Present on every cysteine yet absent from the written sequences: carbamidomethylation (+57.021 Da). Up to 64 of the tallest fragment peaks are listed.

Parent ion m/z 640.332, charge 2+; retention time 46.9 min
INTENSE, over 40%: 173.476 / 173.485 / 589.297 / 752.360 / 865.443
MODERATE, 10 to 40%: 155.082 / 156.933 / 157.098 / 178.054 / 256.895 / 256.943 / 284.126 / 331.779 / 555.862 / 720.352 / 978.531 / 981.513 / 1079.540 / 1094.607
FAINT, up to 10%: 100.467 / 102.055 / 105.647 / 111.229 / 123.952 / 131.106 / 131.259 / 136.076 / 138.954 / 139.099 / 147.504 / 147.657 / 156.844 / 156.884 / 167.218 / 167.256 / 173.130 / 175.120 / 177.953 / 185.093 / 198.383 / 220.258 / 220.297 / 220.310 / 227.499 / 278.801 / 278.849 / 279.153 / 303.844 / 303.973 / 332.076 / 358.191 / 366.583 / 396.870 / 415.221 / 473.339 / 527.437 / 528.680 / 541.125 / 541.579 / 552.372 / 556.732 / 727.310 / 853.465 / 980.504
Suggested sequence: ATELLYGEVER
ID confidence: high, 99%
Mods: none
Intensity explained: 32%
From protein: Uncharacterized RNA methyltransferase DVU_0924 (DVU_0924, Q72DK5)
Organism: Nitratidesulfovibrio vulgaris
Observed mass: 1278.649 Da
Ions assigned: imm E at 102.06, imm Y at 136.08, b2-H2O at 155.08, y1 at 175.12, b3-H2O at 284.13, b4 at 415.22, y5 at 589.30, y6 at 752.36, y7 at 865.44, y8 at 978.53

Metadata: organism=Nitratidesulfovibrio vulgaris str. Hildenborough. Recorded for this sample: strain: Hildenborough DSM 644; material: whole cell pellet; treatment: no sulfamethoxazole; dose: 0 µM; medium: hydrogen, acetate, sulfate; time: day 31, late stationary phase; extract: tryptic digest of crude extract. The protease here was trypsin. Fragmentation: HCD; instrument: Orbitrap Fusion.